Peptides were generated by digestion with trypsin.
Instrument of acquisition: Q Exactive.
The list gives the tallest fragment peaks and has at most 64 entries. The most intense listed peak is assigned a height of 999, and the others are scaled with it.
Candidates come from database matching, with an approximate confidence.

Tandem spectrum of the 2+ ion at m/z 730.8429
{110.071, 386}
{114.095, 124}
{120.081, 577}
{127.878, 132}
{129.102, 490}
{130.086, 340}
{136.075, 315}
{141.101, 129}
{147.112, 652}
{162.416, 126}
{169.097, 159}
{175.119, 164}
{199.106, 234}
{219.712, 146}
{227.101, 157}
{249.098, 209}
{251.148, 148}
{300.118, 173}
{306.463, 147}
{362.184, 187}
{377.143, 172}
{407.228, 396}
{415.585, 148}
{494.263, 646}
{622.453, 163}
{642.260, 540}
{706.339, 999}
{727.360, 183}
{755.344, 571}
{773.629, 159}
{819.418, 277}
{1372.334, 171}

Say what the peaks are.
* 147.11 = y1
* 407.23 = y3
* 494.26 = y4
* 706.34 = y6
* 819.42 = y7
* 377.14 = b3
* 642.26 = b5
* 755.34 = b6
* 129.10 = y1-H2O
* 130.09 = y1-NH3
* 251.15 = internal-HI
* 300.12 = internal-PDS
* 110.07 = immonium H
* 120.08 = immonium F
* 136.08 = immonium Y

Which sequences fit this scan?
  FNDQHIPDSPYK (0.99)

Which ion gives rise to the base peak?
The annotation at m/z 706.339 is y6, which stands for the last 6 residues (PDSPYK), charge 1+.

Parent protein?
Filamin-A (LOC103518042, A0A3Q0JBD9), residues 284 to 295.

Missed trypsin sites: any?
It has none.